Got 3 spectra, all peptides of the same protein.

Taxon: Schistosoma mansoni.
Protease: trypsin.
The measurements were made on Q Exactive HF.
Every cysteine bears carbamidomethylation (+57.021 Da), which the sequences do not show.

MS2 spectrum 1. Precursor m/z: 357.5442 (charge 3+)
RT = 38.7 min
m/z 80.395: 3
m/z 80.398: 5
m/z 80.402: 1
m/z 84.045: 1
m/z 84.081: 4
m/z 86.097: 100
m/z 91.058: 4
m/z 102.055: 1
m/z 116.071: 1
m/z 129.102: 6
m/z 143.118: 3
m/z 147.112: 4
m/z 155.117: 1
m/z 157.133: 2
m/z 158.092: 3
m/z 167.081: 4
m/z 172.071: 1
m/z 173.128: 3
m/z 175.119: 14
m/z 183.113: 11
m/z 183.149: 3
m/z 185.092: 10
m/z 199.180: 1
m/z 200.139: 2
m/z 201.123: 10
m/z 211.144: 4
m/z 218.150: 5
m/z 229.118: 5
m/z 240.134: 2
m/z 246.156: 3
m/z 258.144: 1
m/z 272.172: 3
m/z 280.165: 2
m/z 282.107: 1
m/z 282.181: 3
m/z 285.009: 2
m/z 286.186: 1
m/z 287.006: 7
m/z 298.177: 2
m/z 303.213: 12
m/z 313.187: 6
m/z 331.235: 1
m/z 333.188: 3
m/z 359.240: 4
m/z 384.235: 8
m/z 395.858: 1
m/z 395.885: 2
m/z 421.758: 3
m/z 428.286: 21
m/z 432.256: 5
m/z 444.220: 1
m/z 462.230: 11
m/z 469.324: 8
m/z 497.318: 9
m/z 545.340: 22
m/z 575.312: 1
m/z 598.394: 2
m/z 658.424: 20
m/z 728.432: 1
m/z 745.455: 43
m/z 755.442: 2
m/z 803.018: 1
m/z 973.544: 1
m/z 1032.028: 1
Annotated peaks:
ion	m/z
y1 +R	175.119
y2 +K	303.213
y3 +E	432.256
y4 +L	545.340
y5 +I	658.424
y6 +S	745.455
y7²⁺ +P	421.758
b2 +LD	229.118
y1-NH3	158.092
y2-NH3	286.186
y6-NH3	728.432
a2	201.123
a3	298.177
int. PS-H2O	167.081
int. PS	185.092
int. EK-H2O	240.134
int. EK	258.144
imm E-H2O	84.045
imm K-NH3	84.081
imm L/I	86.097
imm E	102.055
Assignment: LDPSILEKR (confidence 99%)

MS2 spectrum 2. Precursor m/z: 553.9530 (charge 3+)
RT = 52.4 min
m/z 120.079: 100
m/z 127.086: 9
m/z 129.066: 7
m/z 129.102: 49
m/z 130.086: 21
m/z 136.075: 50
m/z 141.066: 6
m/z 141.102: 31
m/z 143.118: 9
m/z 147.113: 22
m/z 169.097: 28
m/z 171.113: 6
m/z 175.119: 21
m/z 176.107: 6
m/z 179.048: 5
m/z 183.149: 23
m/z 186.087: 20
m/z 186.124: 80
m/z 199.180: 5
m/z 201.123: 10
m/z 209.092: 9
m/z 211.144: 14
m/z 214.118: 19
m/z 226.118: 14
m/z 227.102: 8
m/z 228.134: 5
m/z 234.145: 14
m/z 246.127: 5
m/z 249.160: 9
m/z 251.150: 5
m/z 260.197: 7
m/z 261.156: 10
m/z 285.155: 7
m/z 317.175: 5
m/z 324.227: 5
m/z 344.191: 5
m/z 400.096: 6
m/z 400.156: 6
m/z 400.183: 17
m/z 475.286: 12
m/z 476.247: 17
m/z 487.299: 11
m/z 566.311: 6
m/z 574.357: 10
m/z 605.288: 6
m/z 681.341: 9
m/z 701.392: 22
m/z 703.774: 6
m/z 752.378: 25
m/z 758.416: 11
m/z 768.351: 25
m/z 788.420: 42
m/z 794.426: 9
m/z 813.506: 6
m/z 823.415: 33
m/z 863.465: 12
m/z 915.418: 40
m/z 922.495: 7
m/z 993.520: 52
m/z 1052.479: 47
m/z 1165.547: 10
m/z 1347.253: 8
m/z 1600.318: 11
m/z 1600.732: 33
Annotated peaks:
ion	m/z
y1 +K	147.113
y2 +N	261.156
y4 +SQ	476.247
y5 +E	605.288
y6 +Y	768.351
y7 +F	915.418
y8 +H	1052.479
b2 +NV	214.118
b3 +A	285.155
y1-H2O	129.102
y1-NH3	130.086
a2	186.124
int. PIL	324.227
imm F	120.079
imm Y	136.075
Assignment: NVAPILHFYESQNK (confidence 99%)

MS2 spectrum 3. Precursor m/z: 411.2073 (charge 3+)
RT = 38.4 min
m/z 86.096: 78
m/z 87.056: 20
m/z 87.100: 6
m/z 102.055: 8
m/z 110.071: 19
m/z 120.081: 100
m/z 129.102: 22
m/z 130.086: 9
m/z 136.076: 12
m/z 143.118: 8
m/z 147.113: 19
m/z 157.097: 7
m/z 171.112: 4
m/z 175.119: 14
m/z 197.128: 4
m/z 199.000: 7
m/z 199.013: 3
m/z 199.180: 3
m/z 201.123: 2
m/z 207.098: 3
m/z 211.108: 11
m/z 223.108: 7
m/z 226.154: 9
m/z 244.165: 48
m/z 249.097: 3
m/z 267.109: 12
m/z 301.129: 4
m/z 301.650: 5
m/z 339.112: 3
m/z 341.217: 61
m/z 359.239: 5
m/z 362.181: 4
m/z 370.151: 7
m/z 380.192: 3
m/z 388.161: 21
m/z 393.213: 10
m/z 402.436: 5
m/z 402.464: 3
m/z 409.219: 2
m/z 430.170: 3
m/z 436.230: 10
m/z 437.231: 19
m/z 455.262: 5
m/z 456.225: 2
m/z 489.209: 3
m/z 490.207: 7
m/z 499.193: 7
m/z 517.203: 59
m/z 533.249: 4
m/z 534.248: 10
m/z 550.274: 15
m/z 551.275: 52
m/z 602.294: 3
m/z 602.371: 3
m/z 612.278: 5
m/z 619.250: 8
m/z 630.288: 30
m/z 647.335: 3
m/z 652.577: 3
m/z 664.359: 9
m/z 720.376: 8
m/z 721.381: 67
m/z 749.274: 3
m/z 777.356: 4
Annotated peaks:
ion	m/z
y1 +K	147.113
y2 +P	244.165
y3 +P	341.217
y3²⁺	171.112
y4 +N	455.262
b3 +SYH	388.161
b4 +E	517.203
b5 +L	630.288
b6 +F	777.356
y1-H2O	129.102
y1-NH3	130.086
y2-H2O	226.154
b3-H2O	370.151
b4-H2O	499.193
b5-H2O	612.278
b9-H2O²⁺	534.248
a2	223.108
a4	489.209
a5	602.294
int. HE-H2O	249.097
int. HE	267.109
int. YH	301.129
int. HEL-H2O	362.181
int. HEL	380.192
int. YHE	430.170
int. FNPP	456.225
imm L/I	86.096
imm N	87.056
imm E	102.055
imm H	110.071
imm F	120.081
imm Y	136.076
imm L/I isotope	87.100
Assignment: SYHELFNPPK (confidence 99%)

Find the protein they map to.
Adenylate kinase 2 (Smp_061940, A0A3Q0KGQ7).

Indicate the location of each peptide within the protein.
LDPSILEKR (134-142), SYHELFNPPK (155-164), NVAPILHFYESQNK (197-210).

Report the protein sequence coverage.
33 of its 239 residues (14%).